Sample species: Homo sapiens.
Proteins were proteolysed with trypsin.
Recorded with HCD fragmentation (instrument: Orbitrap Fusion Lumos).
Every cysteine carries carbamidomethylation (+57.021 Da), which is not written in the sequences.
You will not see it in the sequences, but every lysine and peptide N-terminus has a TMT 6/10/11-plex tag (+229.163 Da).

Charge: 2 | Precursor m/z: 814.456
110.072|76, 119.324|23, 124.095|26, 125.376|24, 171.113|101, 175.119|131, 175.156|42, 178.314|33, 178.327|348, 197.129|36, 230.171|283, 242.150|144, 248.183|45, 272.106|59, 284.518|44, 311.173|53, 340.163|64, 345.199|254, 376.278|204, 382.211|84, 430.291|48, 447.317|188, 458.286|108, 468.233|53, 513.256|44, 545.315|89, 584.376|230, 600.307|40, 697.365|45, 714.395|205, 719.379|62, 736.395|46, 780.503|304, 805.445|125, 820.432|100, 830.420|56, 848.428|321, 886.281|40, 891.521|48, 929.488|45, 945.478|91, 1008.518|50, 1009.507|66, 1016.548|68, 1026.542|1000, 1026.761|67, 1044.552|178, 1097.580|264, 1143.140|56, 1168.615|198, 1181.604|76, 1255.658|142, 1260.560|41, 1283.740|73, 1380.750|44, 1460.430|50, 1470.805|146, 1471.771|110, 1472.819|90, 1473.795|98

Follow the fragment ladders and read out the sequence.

Precursor at m/z 814.456 and 2+, hence neutral mass 1626.897 Da.

y ladder, read from the C-terminal end, beginning with water plus a proton (19.018):
y1 376.278: +357.260 = K(+229.16)
y2 447.317: +71.039 = A
y3 584.376: +137.059 = H
y5 780.503: +196.127 = perhaps P + V (order unknown)
y 1283.740: +503.237 = a gap, left open
Gap from the last y ion to MH+: 344.16 = D with the terminal +229.16

From a start of one proton (1.007), the b ions read from the N-terminal end:
b1 345.199: +344.192 = D with the terminal +229.16
b2 458.286: +113.087 = L/I
b3 545.315: +87.029 = S
b5 719.379: +174.064 = a gap consistent with S + S
b6 848.428: +129.049 = E
b7 945.478: +97.050 = P
b8 1044.552: +99.074 = V
b9 1181.604: +137.052 = H
What remains between the final b ion and the whole peptide (MH+, less water)? 428.29 = perhaps A + K(+229.16) (order unknown)

Sequence with mass gaps: DLS<gap 174.064>EPVHAK. Leu and Ile weigh the same, so both are written L.

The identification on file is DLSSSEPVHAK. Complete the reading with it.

SS weighs 174.064, for the gap of 174.064.
Whole peptide: calculated 1626.898 Da, measured 1626.897.

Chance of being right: 99%
Interpreted peaks: 1026.542 -> b8-H2O, 848.428 -> b6, 780.503 -> y5, 230.171 -> cleaved tag, 345.199 -> b1, 584.376 -> y3, 376.278 -> y1, 447.317 -> y2, 1044.552 -> b8, 805.445 -> precursor-H2O 2+, 458.286 -> b2, 820.432 -> a6, 945.478 -> b7, 545.315 -> b3, 110.072 -> imm(H), 1181.604 -> b9, 1283.740 -> y10, 1016.548 -> a8, 719.379 -> b5, 830.420 -> b6-H2O, 891.521 -> y6-H2O, 430.291 -> a2, 197.129 -> int. PV